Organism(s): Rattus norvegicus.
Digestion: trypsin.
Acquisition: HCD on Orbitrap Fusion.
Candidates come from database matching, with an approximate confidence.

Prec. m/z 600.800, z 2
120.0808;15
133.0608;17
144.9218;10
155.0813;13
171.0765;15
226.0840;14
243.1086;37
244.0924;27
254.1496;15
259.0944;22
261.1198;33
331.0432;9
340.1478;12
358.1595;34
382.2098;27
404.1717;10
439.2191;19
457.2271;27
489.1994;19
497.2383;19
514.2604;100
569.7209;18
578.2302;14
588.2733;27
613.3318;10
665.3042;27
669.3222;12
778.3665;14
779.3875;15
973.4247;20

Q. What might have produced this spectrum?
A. EEVVMVPGVQN (99%)

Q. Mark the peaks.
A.
mz,ion
514.26,y5+
243.11,y2-H2O+
358.16,b3+
261.12,y2+
244.09,y2-NH3+
382.21,internal PGVQ
588.27,b5+
457.23,b4+
259.09,b2+
497.24,y5-NH3+
439.22,b4-H2O+
133.06,y1+
254.15,internal VPG
155.08,internal PG
340.15,b3-H2O+
669.32,b6-H2O+
613.33,y6+